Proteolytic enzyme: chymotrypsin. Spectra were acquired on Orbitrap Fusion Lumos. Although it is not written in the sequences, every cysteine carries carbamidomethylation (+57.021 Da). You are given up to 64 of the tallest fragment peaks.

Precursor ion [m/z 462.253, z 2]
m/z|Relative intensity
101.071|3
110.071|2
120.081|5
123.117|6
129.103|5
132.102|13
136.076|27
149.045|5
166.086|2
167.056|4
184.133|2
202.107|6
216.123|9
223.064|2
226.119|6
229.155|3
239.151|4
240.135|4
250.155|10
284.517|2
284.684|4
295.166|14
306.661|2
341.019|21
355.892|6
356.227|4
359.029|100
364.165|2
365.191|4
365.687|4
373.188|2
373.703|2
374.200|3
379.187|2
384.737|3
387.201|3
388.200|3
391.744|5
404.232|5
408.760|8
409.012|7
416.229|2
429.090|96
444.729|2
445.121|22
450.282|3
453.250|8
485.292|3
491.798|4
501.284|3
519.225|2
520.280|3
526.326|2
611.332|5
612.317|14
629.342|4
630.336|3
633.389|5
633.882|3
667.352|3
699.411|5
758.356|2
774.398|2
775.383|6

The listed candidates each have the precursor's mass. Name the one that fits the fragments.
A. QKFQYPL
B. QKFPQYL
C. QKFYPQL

B
Matched fragment ions of the b and y series: 5 for A, 7 for B and 4 for C.

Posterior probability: 99%
Marked peaks:
imm(Y) 136.076
b(5)-NH3 612.317
y(2) 295.166
y(1) 132.102
p-H2O 2+ 453.250
b(6)-NH3 775.383
imm(F) 120.081
b(5)-H2O 611.332
b(3) 404.232
b(5) 629.342
b(2)-H2O 239.151
b(2)-NH3 240.135
y(4) 520.280
b(4) 501.284
b(3)-NH3 387.201
y(5) 667.352
b(6)-NH3 2+ 388.200
a(1) 101.071
b(5)-NH3 2+ 306.661
int FPQ 373.188
b(6)-H2O 774.398